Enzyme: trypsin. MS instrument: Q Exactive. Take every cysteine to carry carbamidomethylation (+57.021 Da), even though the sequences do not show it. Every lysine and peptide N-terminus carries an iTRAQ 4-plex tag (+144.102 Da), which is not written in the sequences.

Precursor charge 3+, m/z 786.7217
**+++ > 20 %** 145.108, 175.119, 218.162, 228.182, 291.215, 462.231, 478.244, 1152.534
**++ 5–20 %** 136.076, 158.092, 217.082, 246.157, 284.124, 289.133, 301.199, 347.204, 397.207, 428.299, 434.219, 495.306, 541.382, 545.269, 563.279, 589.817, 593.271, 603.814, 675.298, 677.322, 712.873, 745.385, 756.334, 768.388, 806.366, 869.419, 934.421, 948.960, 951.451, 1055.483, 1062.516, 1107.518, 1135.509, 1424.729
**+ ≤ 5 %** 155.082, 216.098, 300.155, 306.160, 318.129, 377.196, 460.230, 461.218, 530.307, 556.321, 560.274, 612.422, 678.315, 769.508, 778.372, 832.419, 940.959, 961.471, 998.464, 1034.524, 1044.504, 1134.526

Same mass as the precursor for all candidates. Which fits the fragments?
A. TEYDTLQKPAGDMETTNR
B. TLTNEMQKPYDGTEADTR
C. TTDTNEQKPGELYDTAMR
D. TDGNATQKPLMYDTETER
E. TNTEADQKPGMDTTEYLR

Which one? C, TTDTNEQKPGELYDTAMR. Looking at matched b and y ions, we get 2 for A, 4 for B, 22 for C, 2 for D and 2 for E.

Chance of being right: 0.99
Assigned peaks: y1+ = 175.119, y2+ = 306.160, y3+ = 377.196, y4+ = 478.244, y5+ = 593.271, y6+ = 756.334, y7+ = 869.419, y8+ = 998.464, y9+ = 1055.483, y10+ = 1152.534, y11+ = 1424.729, y11++ = 712.873, y15++ = 948.960, b1+ = 246.157, b2+ = 347.204, b3+ = 462.231, b4+ = 563.279, b5+ = 677.322, b6+ = 806.366, b7+ = 934.421, b8++ = 603.814, b14++ = 940.959, y1-NH3+ = 158.092, y2-NH3+ = 289.133, y4-H2O+ = 460.230, y4-NH3+ = 461.218, y10-H2O+ = 1134.526, y10-NH3+ = 1135.509, y12-NH3++ = 768.388, y13-H2O++ = 832.419, b4-H2O+ = 545.269, a1+ = 218.162, a6+ = 778.372, internal PG = 155.082, internal TN = 216.098, internal TD = 217.082, internal PGE = 284.124, internal GEL = 300.155, internal TDT = 318.129, internal PGEL = 397.207, internal EQK = 530.307, internal KPGE = 556.321, internal PGELY = 560.274, internal PGELYD = 675.298, imm Y = 136.076, tag ion = 145.108